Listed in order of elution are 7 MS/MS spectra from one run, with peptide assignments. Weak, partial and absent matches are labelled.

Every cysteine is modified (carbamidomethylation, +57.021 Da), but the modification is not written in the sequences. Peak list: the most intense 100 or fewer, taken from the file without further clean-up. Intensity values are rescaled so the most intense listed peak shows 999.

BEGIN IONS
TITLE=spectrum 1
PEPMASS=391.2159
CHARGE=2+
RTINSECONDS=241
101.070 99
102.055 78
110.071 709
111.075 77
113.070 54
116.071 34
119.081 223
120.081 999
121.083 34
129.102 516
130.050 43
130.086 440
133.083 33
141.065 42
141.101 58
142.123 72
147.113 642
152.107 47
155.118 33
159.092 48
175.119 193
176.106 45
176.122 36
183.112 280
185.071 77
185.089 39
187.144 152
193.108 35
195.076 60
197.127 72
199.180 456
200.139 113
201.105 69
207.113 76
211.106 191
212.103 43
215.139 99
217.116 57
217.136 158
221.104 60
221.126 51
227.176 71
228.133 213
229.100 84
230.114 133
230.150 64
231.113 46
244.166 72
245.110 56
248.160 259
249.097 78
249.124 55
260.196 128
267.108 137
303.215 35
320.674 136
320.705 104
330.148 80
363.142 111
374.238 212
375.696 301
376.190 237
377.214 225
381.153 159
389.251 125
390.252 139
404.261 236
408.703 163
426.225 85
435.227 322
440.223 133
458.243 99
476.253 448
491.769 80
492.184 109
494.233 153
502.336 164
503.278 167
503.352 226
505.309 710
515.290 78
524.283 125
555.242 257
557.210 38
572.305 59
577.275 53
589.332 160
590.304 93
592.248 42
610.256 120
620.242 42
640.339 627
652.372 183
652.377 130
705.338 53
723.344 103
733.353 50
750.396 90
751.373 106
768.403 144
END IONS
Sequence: no confident match

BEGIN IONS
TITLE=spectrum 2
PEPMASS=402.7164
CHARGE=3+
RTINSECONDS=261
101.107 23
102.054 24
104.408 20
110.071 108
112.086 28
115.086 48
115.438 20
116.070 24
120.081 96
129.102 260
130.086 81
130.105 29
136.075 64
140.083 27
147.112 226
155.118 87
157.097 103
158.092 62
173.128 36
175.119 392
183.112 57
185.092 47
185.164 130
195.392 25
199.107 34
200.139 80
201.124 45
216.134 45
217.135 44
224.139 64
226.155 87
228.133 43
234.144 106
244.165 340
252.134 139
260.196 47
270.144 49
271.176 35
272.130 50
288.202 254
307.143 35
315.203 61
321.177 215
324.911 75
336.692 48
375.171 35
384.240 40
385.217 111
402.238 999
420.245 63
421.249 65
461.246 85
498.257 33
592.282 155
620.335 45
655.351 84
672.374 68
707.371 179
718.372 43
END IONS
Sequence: no peptide assigned

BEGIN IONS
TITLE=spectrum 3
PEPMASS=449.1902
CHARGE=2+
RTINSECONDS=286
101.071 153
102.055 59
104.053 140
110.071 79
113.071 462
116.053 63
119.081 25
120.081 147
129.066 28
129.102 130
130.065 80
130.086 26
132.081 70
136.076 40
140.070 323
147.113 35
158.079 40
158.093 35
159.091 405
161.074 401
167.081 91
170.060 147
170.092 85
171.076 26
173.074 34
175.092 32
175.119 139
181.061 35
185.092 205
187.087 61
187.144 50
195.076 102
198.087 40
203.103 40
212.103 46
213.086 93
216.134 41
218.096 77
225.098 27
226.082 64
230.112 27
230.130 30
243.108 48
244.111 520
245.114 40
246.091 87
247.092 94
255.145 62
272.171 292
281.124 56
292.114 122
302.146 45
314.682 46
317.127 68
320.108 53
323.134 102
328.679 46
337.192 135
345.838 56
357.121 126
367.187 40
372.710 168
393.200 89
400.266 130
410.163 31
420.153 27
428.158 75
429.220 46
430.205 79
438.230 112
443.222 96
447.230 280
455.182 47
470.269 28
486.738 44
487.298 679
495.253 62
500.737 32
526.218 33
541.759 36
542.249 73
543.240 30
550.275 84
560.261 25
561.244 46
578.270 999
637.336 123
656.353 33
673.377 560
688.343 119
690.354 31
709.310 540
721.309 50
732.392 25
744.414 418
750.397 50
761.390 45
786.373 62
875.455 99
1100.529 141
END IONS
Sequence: none found

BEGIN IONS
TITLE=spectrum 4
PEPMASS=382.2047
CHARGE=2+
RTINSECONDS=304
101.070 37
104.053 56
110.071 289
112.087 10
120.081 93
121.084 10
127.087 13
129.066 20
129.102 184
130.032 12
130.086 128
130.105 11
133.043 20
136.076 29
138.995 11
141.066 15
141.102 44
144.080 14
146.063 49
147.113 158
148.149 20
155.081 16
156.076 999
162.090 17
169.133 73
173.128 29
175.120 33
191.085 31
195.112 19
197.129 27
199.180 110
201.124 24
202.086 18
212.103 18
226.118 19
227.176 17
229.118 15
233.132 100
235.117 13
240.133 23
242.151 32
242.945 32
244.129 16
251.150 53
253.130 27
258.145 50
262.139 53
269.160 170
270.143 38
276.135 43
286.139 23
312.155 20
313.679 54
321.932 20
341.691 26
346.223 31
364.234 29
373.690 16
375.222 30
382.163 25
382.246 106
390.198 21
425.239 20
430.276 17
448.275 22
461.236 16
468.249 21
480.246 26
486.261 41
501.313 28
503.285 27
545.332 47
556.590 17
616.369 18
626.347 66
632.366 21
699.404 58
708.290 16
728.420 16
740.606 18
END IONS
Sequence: no peptide assigned

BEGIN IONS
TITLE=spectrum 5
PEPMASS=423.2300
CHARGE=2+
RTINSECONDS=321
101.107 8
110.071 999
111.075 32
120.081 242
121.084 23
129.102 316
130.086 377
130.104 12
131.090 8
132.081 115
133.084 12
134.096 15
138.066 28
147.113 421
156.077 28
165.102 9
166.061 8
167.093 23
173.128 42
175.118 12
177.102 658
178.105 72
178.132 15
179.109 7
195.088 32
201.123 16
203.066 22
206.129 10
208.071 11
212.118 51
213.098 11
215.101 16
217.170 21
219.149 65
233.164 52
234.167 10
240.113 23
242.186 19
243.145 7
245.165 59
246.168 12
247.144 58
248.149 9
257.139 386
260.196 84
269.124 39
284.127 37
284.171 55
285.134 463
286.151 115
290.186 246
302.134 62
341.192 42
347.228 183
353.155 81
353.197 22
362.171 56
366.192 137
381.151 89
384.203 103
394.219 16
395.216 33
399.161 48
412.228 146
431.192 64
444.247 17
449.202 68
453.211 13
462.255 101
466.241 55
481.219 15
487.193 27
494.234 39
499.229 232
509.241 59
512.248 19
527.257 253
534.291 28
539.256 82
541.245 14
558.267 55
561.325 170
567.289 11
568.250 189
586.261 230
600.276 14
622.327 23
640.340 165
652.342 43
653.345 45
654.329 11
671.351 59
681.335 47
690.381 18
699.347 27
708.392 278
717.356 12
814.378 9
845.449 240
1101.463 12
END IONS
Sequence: HFTEAIK (0.50)
Marked peaks:
mz,ion
101.11,immonium K
110.07,immonium H
111.08,immonium H 13C
120.08,immonium F
121.08,immonium F 13C
129.10,y(1)-H2O+
130.09,y(1)-NH3+
130.10,y(1)-H2O+ 13C
131.09,y(1)-NH3+ 13C
147.11,y(1)+
242.19,y(2)-H2O+
257.14,a(2)+
260.20,y(2)+
285.13,b(2)+
302.13,int. TEA
449.20,int. FTEA
558.27,a(5)+
561.33,y(5)+
568.25,b(5)-H2O+
586.26,b(5)+
671.35,a(6)+
681.34,b(6)-H2O+
690.38,y(6)-H2O+
699.35,b(6)+
708.39,y(6)+
845.45,p+

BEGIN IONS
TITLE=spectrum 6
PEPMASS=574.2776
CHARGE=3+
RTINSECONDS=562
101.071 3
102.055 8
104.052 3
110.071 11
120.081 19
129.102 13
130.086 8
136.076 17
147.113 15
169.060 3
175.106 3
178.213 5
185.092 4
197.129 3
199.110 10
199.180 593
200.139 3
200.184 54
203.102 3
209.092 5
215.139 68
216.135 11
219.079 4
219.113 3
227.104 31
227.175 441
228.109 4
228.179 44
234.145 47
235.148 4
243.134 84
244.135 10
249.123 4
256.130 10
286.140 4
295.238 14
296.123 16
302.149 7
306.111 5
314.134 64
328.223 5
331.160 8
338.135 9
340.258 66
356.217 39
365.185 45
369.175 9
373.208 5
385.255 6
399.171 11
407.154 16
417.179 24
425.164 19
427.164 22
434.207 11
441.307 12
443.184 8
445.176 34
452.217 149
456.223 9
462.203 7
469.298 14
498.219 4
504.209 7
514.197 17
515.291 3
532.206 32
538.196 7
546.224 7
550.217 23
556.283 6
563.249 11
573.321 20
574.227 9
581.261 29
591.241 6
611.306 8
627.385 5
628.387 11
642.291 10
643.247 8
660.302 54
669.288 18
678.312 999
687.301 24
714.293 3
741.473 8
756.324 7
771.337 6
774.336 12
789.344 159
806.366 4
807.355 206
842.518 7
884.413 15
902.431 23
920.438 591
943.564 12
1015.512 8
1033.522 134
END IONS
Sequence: no reliable match

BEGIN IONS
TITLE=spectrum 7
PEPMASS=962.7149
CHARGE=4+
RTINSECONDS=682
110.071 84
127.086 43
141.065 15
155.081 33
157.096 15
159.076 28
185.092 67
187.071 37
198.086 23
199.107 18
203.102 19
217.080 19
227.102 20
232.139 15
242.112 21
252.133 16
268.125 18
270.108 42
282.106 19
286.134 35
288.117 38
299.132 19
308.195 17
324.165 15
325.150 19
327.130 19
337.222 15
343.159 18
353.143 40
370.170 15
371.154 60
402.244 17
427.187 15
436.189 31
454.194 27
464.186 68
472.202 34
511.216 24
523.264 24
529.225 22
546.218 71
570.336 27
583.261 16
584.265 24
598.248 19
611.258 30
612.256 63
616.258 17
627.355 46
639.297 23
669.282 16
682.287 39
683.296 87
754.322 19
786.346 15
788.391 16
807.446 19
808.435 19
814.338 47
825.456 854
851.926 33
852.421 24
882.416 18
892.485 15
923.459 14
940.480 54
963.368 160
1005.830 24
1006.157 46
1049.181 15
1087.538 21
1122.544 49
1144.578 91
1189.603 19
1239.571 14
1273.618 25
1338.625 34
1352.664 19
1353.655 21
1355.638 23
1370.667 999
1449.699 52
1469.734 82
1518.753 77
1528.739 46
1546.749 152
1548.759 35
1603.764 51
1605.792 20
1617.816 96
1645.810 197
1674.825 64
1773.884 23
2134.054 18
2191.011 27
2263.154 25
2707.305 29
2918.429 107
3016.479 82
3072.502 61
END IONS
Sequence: none found

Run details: The data also served to build spectral libraries for DIA and PRM assays of SARS-CoV-2 proteins. The peptides result from digestion with trypsin. Mass spectrometer used: Orbitrap Fusion Lumos.